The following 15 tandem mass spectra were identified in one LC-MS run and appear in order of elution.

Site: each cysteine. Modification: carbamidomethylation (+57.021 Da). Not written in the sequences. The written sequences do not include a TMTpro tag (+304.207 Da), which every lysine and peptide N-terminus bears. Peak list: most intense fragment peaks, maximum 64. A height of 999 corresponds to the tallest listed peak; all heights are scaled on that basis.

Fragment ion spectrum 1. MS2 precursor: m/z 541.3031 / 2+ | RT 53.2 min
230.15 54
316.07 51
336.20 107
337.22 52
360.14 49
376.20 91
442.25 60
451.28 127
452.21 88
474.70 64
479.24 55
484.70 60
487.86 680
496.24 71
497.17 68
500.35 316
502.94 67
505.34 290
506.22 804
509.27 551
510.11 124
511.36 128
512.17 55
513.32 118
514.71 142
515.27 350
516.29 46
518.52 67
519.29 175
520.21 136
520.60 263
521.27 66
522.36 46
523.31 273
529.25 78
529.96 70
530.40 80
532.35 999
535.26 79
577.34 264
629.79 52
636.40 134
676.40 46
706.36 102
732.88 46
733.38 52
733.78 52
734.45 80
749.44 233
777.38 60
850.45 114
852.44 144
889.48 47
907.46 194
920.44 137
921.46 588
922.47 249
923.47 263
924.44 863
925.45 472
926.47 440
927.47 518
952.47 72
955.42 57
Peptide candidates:
#1 AEMLTGR	near certain, 98%
Elemental formula: C39[13C]7H81N11[15N]2O14S
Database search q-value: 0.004
Fragment ions: 577.34 is y5 | 706.36 is y6 +E | 376.20 is b1 +A | 505.34 is b2 +E | 636.40 is b3 +M | 749.44 is b4 +L | 850.45 is b5 +T | 907.46 is b6 +G | 889.48 is b6-H2O | 532.35 is precursor-H2O^2+

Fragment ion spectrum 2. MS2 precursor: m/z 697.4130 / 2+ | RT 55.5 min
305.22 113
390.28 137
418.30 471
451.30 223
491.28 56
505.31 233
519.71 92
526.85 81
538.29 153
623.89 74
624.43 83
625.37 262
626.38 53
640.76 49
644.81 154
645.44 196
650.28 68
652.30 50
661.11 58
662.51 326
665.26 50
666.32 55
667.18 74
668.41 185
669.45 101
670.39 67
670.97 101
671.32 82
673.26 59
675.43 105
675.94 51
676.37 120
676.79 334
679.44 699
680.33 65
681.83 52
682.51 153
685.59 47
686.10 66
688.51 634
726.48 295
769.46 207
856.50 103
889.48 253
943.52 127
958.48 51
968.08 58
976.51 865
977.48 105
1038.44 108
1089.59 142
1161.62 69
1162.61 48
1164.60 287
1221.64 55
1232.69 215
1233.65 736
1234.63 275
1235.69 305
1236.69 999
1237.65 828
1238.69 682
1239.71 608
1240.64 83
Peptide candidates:
#1 LSYTSSK	near certain, 99%
Elemental formula: C50[13C]14H106N10[15N]4O19
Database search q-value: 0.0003
Fragment ions: 451.30 is y1 +K | 538.29 is y2 +S | 625.37 is y3 +S | 726.48 is y4 +T | 889.48 is y5 +Y | 976.51 is y6 +S | 418.30 is b1 +L | 505.31 is b2 +S | 668.41 is b3 +Y | 769.46 is b4 +T | 856.50 is b5 +S | 943.52 is b6 +S | 958.48 is y6-H2O | 650.28 is b3-H2O | 390.28 is a1 | 688.51 is precursor-H2O^2+ | 626.38 is y3 isotope | 669.45 is b3 isotope | 977.48 is y6 isotope

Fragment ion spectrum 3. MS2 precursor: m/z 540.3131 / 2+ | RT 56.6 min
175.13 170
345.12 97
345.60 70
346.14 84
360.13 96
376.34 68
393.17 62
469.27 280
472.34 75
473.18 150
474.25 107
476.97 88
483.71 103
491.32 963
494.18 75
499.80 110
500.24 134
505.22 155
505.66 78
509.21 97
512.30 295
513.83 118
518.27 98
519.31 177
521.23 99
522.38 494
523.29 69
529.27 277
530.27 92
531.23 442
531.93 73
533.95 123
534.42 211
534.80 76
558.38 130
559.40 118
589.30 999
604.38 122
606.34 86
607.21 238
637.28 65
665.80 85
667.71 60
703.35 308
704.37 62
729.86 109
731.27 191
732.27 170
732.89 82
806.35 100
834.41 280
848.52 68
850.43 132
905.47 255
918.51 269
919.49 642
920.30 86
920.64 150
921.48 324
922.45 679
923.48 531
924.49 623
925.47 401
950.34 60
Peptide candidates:
#1 ADIVMAR	very likely, 95%
Elemental formula: C40[13C]7H83N11[15N]2O13S
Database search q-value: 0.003
Fragment ions: 175.13 is y1 +R | 589.30 is y5 | 376.34 is b1 +A | 491.32 is b2 +D | 604.38 is b3 +I | 703.35 is b4 +V | 834.41 is b5 +M | 905.47 is b6 +A | 360.13 is y3-NH3 | 473.18 is b2-H2O | 531.23 is precursor-H2O^2+

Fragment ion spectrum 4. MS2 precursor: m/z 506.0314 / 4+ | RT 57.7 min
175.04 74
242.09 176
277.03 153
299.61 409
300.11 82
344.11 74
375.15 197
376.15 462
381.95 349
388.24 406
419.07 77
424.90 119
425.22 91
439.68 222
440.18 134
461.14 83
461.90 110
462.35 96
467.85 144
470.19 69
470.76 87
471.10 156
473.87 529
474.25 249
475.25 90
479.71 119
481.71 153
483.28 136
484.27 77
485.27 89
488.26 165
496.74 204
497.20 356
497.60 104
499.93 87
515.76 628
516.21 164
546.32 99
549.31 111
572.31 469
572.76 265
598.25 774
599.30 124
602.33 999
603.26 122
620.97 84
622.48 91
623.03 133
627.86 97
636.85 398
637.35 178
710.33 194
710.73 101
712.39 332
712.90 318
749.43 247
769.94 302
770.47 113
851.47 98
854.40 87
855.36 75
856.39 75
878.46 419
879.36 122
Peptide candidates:
#1 APEFELKDNHGR	near certain, 99%
Elemental formula: C77[13C]14H143N21[15N]4O26
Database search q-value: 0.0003
Fragment ions: 175.04 is y1 +R | 483.28 is y4 +NHG | 242.09 is y4^2+ | 598.25 is y5 +D | 299.61 is y5^2+ | 515.76 is y6^2+ +K | 344.11 is y6^3+ | 572.31 is y7^2+ +L | 381.95 is y7^3+ | 636.85 is y8^2+ +E | 710.33 is y9^2+ +F | 473.87 is y9^3+ | 376.15 is b1 +A | 602.33 is b3 +PE | 749.43 is b4 +F | 878.46 is b5 +E | 496.74 is b6^2+ +L | 712.39 is b7^2+ +K | 769.94 is b8^2+ +D | 599.30 is y5 isotope | 603.26 is b3 isotope | 879.36 is b5 isotope

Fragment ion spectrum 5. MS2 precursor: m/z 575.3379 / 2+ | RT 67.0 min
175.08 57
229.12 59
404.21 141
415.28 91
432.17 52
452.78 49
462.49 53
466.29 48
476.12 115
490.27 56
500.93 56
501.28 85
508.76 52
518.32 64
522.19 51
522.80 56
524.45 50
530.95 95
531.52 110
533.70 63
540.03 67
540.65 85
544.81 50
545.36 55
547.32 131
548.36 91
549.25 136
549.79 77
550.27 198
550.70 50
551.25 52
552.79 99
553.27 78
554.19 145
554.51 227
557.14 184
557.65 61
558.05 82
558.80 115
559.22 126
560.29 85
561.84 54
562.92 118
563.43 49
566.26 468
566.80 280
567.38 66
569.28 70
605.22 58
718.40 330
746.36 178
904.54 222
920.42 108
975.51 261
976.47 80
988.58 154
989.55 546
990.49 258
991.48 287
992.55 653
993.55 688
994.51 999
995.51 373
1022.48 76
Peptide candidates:
#1 VNSIWAR	near certain, 98%
Elemental formula: C46[13C]7H85N13[15N]2O13
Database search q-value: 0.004
Fragment ions: 175.08 is y1 +R | 432.17 is y3 +WA | 545.36 is y4 +I | 746.36 is y6 +NS | 404.21 is b1 +V | 518.32 is b2 +N | 605.22 is b3 +S | 718.40 is b4 +I | 904.54 is b5 +W | 975.51 is b6 +A | 229.12 is y2-NH3 | 501.28 is b2-NH3 | 490.27 is a2 | 566.26 is precursor-H2O^2+ | 976.47 is b6 isotope

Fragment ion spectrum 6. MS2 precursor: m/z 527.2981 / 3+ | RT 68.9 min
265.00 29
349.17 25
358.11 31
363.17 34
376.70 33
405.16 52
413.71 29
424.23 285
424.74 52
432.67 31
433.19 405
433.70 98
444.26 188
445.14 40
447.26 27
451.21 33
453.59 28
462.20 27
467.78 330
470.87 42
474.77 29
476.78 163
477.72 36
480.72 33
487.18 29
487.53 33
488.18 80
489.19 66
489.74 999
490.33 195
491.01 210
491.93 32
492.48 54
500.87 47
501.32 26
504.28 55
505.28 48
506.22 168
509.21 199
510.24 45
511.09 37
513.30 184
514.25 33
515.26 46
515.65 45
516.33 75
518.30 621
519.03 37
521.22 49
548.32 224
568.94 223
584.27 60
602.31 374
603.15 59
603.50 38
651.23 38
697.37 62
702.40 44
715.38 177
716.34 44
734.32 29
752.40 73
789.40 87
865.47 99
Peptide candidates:
#1 SVCTLLASPTAR	near certain, 99%
Elemental formula: C61[13C]7H119N17[15N]2O21S
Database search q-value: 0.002
Fragment ions: 444.26 is y4 | 602.31 is y6 +AS | 715.38 is y7 +L | 752.40 is b4 | 865.47 is b5 +L | 433.19 is b5^2+ | 489.74 is b6^2+ +L | 568.94 is b8^2+ +AS | 513.30 is y5-H2O | 445.14 is y4 isotope | 603.15 is y6 isotope | 716.34 is y7 isotope

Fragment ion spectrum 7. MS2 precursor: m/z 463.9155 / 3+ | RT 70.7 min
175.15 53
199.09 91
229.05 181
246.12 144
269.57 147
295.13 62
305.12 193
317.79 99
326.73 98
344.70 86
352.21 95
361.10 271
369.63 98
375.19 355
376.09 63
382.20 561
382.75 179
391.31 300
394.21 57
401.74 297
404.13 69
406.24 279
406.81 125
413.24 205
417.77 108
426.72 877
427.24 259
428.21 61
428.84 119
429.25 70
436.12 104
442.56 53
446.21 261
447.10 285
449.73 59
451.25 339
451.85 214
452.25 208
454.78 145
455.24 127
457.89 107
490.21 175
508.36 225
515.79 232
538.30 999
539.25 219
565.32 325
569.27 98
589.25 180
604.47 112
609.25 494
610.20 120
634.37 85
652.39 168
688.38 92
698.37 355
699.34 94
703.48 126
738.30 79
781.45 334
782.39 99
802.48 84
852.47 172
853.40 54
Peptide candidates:
#1 FLSEAYEAR	near certain, 99%
Elemental formula: C57[13C]7H97N13[15N]2O19
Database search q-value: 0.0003
Fragment ions: 175.15 is y1 +R | 246.12 is y2 +A | 375.19 is y3 +E | 538.30 is y4 +Y | 269.57 is y4^2+ | 609.25 is y5 +A | 305.12 is y5^2+ | 738.30 is y6 +E | 369.63 is y6^2+ | 413.24 is y7^2+ +S | 565.32 is b2 +FL | 652.39 is b3 +S | 781.45 is b4 +E | 391.31 is b4^2+ | 852.47 is b5 +A | 426.72 is b5^2+ | 508.36 is b6^2+ +Y | 404.13 is y7-H2O^2+ | 634.37 is b3-H2O | 382.20 is b4-H2O^2+ | 457.89 is precursor-H2O^3+ | 376.09 is y3 isotope | 539.25 is y4 isotope | 610.20 is y5 isotope | 782.39 is b4 isotope | 853.40 is b5 isotope

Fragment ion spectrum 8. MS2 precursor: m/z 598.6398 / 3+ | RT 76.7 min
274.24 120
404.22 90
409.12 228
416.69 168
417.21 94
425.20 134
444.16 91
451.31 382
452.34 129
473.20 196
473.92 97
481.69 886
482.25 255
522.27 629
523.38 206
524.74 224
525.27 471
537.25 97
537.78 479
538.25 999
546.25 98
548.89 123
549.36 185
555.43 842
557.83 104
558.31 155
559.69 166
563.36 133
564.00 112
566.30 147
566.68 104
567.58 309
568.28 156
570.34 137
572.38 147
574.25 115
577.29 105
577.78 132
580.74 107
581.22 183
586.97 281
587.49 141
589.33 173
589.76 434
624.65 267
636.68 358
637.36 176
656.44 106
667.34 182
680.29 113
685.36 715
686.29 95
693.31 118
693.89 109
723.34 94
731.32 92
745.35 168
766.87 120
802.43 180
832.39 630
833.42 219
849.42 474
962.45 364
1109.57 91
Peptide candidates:
#1 VSDDQLFYLM[+15.9949]SR	near certain, 99%
Elemental formula: C73[13C]7H125N17[15N]2O25S
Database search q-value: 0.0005
Fragment ions: 409.12 is y3 +M[+15.9949]SR | 522.27 is y4 +L | 685.36 is y5 +Y | 832.39 is y6 +F | 416.69 is y6^2+ | 537.25 is y8^2+ +QL | 404.22 is b1 +V | 849.42 is b5 | 962.45 is b6 +L | 481.69 is b6^2+ | 1109.57 is b7 +F | 555.43 is b7^2+ | 636.68 is b8^2+ +Y | 693.31 is b9^2+ +L | 766.87 is b10^2+ +M[+15.9949] | 667.34 is y5-H2O | 546.25 is b7-H2O^2+ | 523.38 is y4 isotope | 686.29 is y5 isotope | 833.42 is y6 isotope

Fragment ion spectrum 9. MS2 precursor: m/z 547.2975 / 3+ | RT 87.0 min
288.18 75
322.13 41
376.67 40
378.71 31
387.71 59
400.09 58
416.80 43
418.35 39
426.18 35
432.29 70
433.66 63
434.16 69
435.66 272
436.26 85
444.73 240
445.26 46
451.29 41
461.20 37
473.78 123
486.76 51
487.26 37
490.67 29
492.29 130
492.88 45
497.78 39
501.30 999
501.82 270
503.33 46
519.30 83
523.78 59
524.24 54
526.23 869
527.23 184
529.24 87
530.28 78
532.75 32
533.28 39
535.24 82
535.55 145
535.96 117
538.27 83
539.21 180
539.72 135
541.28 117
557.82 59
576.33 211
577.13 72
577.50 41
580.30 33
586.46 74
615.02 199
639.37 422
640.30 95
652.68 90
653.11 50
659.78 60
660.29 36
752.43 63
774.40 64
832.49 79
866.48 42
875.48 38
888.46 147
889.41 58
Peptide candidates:
#1 GVDPTNLLGM[+15.9949]FR	near certain, 99%
Elemental formula: C66[13C]7H119N17[15N]2O21S
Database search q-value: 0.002
Fragment ions: 322.13 is y2 +FR | 526.23 is y4 +GM[+15.9949] | 639.37 is y5 +L | 752.43 is y6 +L | 376.67 is y6^2+ | 866.48 is y7 +N | 532.75 is y9^2+ +PT | 461.20 is b2 +GV | 576.33 is b3 +D | 774.40 is b5 +PT | 888.46 is b6 +N | 444.73 is b6^2+ | 501.30 is b7^2+ +L | 492.29 is b7-H2O^2+ | 541.28 is precursor-H2O^3+ | 527.23 is y4 isotope | 640.30 is y5 isotope | 889.41 is b6 isotope

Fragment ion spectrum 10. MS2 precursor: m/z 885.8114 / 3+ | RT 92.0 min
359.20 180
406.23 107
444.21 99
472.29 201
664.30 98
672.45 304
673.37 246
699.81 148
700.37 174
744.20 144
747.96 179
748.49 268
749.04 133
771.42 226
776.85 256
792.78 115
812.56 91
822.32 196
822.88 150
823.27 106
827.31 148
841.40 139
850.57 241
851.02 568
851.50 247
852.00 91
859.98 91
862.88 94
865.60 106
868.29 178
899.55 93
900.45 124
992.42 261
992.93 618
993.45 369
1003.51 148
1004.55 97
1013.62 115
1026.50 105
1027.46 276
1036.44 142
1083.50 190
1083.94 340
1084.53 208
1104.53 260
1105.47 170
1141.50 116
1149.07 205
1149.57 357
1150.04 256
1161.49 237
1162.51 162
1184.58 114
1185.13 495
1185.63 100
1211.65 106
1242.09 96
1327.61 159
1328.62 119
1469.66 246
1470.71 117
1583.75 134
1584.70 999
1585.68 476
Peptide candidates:
#1 TPEGQDATGPGEQALQVSLLALR	near certain, 99%
Elemental formula: C108[13C]7H192N30[15N]2O39
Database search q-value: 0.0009
Fragment ions: 359.20 is y3 +ALR | 472.29 is y4 +L | 672.45 is y6 +SL | 771.42 is y7 +V | 899.55 is y8 +Q | 1211.65 is y11 +QAL | 747.96 is y14^2+ +PGE | 406.23 is b1 +T | 1003.51 is b7 | 1104.53 is b8 +T | 1161.49 is b9 +G | 822.32 is b14^2+ | 992.93 is b17^2+ +LQV | 1149.57 is b20^2+ +SLL | 1184.58 is b21^2+ +A | 1083.50 is b19-H2O^2+ or y10 | 1004.55 is b7 isotope | 1105.47 is b8 isotope | 1162.51 is b9 isotope

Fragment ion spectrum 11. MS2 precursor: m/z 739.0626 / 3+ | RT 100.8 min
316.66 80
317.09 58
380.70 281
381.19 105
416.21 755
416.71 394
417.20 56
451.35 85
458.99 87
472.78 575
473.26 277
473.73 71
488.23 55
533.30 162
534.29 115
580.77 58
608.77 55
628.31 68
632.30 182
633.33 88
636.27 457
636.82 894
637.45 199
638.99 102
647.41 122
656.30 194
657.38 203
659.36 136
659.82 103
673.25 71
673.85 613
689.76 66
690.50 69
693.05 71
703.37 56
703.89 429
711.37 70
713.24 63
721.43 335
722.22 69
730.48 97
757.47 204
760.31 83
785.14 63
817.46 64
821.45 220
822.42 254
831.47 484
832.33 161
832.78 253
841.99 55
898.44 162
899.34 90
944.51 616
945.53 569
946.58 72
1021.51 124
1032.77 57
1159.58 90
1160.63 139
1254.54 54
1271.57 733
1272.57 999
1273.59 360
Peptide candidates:
#1 DLVQAIPYLNSYMDIR	very likely, 90%
Elemental formula: C94[13C]7H160N22[15N]2O29S
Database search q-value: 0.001
Fragment ions: 1271.57 is y10 | 636.27 is y10^2+ | 693.05 is y11^2+ +I | 533.30 is b2 +DL | 632.30 is b3 +V | 316.66 is b3^2+ | 380.70 is b4^2+ +Q | 831.47 is b5 +A | 416.21 is b5^2+ | 944.51 is b6 +I | 472.78 is b6^2+ | 659.36 is b9^2+ +PYL | 1021.51 is b15^2+ | 1254.54 is y10-NH3 | 760.31 is b4 or b11^2+ | 898.44 is y7 or y15^2+ | 633.33 is b3 isotope | 832.33 is b5 isotope

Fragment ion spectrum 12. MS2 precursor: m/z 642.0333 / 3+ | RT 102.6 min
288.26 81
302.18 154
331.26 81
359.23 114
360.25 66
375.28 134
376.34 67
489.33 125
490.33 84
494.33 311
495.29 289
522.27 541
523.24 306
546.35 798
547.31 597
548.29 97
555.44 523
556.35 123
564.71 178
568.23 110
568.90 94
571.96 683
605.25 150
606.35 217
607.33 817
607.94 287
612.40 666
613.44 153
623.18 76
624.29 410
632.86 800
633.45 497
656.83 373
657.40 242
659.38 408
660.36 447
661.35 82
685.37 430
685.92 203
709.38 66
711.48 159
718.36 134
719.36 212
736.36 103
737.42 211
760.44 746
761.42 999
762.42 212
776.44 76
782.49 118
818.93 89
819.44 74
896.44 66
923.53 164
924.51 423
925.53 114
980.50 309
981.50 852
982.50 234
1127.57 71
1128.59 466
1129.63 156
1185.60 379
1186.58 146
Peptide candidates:
#1 DLAEYFVAVGPGILR	very likely, 90%
Elemental formula: C84[13C]7H143N19[15N]2O24
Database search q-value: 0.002
Fragment ions: 288.26 is y2 +LR | 555.44 is y5 +PGI | 612.40 is y6 +G | 711.48 is y7 +V | 782.49 is y8 +A | 896.44 is b5 | 571.96 is b7^2+ +FV | 607.33 is b8^2+ +A | 656.83 is b9^2+ +V | 685.37 is b10^2+ +G | 818.93 is b13^2+ +PGI | 556.35 is y5 isotope | 613.44 is y6 isotope

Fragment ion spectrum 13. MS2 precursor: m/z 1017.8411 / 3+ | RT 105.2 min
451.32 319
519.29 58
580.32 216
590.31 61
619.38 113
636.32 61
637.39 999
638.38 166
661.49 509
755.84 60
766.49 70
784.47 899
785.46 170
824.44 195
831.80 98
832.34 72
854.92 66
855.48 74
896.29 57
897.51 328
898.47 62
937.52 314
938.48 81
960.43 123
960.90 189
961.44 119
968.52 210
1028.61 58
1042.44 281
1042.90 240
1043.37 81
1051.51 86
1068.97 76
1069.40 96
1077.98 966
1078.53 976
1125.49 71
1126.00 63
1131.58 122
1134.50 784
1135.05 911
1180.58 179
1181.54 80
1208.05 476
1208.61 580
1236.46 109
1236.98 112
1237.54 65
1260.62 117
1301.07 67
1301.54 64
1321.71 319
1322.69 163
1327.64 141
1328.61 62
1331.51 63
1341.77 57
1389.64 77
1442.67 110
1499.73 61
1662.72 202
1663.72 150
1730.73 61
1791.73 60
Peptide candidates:
#1 DVAAYLNEFDGYEEYALFGEK	near certain, 99%
Elemental formula: C129[13C]14H205N25[15N]4O44
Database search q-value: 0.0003
Fragment ions: 451.32 is y1 +K | 580.32 is y2 +E | 637.39 is y3 +G | 784.47 is y4 +F | 897.51 is y5 +L | 968.52 is y6 +A | 1131.58 is y7 +Y | 1260.62 is y8 +E | 1389.64 is y9 +E | 519.29 is b2 +DV | 590.31 is b3 +A | 661.49 is b4 +A | 824.44 is b5 +Y | 937.52 is b6 +L | 1051.51 is b7 +N | 1180.58 is b8 +E | 1327.64 is b9 +F | 1442.67 is b10 +D | 1499.73 is b11 +G | 1662.72 is b12 +Y | 831.80 is b12^2+ | 1791.73 is b13 +E | 896.29 is b13^2+ | 960.90 is b14^2+ +E | 1042.44 is b15^2+ +Y | 1077.98 is b16^2+ +A | 1134.50 is b17^2+ +L | 1208.05 is b18^2+ +F | 1236.98 is b19^2+ +G | 1301.07 is b20^2+ +E | 619.38 is y3-H2O | 766.49 is y4-H2O | 1068.97 is b16-H2O^2+ | 1125.49 is b17-H2O^2+ | 638.38 is y3 isotope | 785.46 is y4 isotope | 898.47 is y5 isotope | 938.48 is b6 isotope | 1181.54 is b8 isotope | 1328.61 is b9 isotope | 1663.72 is b12 isotope

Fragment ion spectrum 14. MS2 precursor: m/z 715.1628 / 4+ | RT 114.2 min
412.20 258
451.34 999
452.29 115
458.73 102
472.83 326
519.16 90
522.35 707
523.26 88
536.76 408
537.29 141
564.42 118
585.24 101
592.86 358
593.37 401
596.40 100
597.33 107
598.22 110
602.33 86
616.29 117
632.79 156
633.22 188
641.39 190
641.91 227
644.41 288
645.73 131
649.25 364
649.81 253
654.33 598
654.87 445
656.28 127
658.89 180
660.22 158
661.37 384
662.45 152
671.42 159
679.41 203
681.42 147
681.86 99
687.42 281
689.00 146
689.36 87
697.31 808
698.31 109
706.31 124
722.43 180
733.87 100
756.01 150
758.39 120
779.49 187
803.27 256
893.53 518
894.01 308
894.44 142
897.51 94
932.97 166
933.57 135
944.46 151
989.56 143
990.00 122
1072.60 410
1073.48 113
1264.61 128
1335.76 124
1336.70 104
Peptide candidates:
#1 LQDPWQPALLDLVALSAEAAK	very likely, 90%
Elemental formula: C119[13C]14H215N27[15N]4O37
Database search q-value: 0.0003
Fragment ions: 451.34 is y1 +K | 522.35 is y2 +A | 593.37 is y3 +A | 722.43 is y4 +E | 893.53 is y15^2+ | 661.37 is b3 +LQD | 758.39 is b4 +P | 944.46 is b5 +W | 472.83 is b5^2+ | 1072.60 is b6 +Q | 536.76 is b6^2+ | 733.87 is b10^2+ | 897.51 is b13^2+ +DLV | 932.97 is b14^2+ +A | 989.56 is b15^2+ +L | 1335.76 is b9-H2O | 452.29 is y1 isotope | 523.26 is y2 isotope | 662.45 is b3 isotope | 1073.48 is b6 isotope

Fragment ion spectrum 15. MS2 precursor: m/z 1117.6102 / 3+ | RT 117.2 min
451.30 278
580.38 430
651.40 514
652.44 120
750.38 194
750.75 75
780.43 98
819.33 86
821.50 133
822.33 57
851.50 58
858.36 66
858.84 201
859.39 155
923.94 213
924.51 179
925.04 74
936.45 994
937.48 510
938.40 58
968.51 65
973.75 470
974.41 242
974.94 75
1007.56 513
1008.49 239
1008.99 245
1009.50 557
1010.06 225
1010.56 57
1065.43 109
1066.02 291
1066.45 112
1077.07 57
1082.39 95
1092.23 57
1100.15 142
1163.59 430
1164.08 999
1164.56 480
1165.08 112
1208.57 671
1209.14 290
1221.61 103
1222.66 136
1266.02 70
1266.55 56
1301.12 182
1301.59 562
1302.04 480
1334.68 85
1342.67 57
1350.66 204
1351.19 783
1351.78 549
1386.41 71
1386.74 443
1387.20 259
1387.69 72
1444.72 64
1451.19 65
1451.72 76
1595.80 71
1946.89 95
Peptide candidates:
#1 SDVCAVPAAGIVAEAMVALTLADAVAEK	very likely, 90%
Elemental formula: C134[13C]14H250N32[15N]4O46S2
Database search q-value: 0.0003
Fragment ions: 451.30 is y1 +K | 580.38 is y2 +E | 651.40 is y3 +A | 750.38 is y4 +V | 821.50 is y5 +A | 1007.56 is y7 +AD | 1221.61 is y9 +TL | 1334.68 is y10 +L | 1444.72 is b12 | 858.84 is b15^2+ +AEA | 923.94 is b16^2+ +M | 973.75 is b17^2+ +V | 1009.50 is b18^2+ +A | 1066.02 is b19^2+ +L | 1301.59 is b24^2+ | 1351.19 is b25^2+ +V | 1386.41 is b26^2+ +A | 819.33 is b5-H2O | 1163.59 is b21-H2O^2+ | 936.45 is b6 or y6 | 1208.57 is y22^2+ or b22^2+ | 652.44 is y3 isotope | 822.33 is y5 isotope | 1008.49 is y7 isotope

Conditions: The biological source of the sample is Streptomyces formicae. Experimental condition: material: whole-cell biomass; medium: SFM agar; time: 5 days growth. The sample was digested using trypsin. The mass spectrometer used was Orbitrap Eclipse, with CID as the fragmentation method. MS2 resolution: low (0.5 m/z tolerance).